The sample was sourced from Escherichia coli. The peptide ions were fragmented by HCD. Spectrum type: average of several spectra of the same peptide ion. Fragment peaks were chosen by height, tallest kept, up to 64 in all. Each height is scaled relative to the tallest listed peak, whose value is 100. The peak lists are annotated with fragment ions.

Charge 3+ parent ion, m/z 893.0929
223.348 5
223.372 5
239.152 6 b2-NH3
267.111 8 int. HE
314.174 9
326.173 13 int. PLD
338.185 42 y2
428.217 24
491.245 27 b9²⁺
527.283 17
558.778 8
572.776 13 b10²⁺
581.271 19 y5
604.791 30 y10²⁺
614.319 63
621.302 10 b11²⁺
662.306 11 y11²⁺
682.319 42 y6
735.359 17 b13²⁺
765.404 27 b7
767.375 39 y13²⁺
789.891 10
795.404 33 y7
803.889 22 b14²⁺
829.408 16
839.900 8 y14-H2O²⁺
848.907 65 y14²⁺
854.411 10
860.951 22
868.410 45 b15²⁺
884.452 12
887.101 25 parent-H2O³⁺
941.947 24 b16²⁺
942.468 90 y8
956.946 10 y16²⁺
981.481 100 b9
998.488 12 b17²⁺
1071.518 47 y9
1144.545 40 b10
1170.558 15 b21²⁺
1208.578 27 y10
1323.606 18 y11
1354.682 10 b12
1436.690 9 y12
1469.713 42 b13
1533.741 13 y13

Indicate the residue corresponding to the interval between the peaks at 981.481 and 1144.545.
Spacing 163.064 -> tyrosine (Y), residue mass 163.063.

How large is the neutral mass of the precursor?
The expression (m/z − 1.00728) × 3 evaluates to 2676.257 Da.

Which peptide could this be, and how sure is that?
VRTHGVDTDYPLDHEFITGGEYR (near certain)

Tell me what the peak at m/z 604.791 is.
m/z: 604.791 | Ion: y10²⁺ | Description: the last 10 residues (HEFITGGEYR), charge 2+